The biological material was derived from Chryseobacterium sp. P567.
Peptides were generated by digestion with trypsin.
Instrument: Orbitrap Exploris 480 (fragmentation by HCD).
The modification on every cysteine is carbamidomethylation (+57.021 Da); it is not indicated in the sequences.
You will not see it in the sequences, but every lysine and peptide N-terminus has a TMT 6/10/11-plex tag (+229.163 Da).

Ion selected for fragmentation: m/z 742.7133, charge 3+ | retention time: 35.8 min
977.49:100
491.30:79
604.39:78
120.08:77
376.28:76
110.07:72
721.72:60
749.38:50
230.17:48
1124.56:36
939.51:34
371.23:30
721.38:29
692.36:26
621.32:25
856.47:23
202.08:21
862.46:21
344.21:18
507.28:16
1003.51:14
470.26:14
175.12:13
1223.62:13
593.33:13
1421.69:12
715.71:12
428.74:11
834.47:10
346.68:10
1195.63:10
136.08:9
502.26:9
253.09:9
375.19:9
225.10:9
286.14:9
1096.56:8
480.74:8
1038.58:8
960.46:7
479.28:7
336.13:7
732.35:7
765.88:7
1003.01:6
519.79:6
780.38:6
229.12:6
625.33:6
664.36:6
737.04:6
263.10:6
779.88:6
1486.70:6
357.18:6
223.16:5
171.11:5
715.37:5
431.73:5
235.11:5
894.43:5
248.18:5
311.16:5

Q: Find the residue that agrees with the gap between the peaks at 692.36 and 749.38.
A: The separation is 57.02, consistent with glycine (G) at residue mass 57.02.

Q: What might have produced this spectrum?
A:
* NYNAGIDFVM(+15.99)DHLDK	99%

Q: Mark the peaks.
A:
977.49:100 [b7]
491.30:79 [y2]
604.39:78 [y3]
120.08:77 [imm(F)]
376.28:76 [y1]
110.07:72 [imm(H)]
721.72:60 [?]
749.38:50 [b5]
230.17:48 [whole tag]
1124.56:36 [b8]
939.51:34 [y6-CH4SO]
371.23:30 [y4^2+]
721.38:29 [a5]
692.36:26 [b4]
621.32:25 [b3]
856.47:23 [y5]
202.08:21 [?]
862.46:21 [b6]
344.21:18 [b1]
507.28:16 [b2]
1003.51:14 [y6]
470.26:14 [y6-CH4SO^2+]
175.12:13 [?]
1223.62:13 [b9]
593.33:13 [a3]
1421.69:12 [b11-CH4SO]
715.71:12 [?]
428.74:11 [y5^2+]
834.47:10 [a6]
346.68:10 [?]
1195.63:10 [a9]
136.08:9 [imm(Y)]
502.26:9 [y6^2+]
253.09:9 [internal DH]
375.19:9 [?]
225.10:9 [internal DH-CO]
286.14:9 [internal GID]
1096.56:8 [a8]
480.74:8 [?]
1038.58:8 [y7-CH4SO]
960.46:7 [b7-NH3]
479.28:7 [a2]
336.13:7 [?]
732.35:7 [b5-NH3]
765.88:7 [?]
1003.01:6 [?]
519.79:6 [?]
780.38:6 [?]
229.12:6 [internal ID]
625.33:6 [y8^2+]
664.36:6 [a4]
737.04:6 [precursor-NH3^3+]
263.10:6 [internal DF]
779.88:6 [?]
1486.70:6 [?]
357.18:6 [internal AGID]
223.16:5 [?]
171.11:5 [internal GI]
715.37:5 [?]
431.73:5 [?]
235.11:5 [internal DF-CO]
894.43:5 [?]
248.18:5 [?]
311.16:5 [?]

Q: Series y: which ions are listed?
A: y1, y2, y3, y4, y5, y6 and y8.

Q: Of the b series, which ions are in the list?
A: b1, b2, b3, b4, b5, b6, b7, b8 and b9.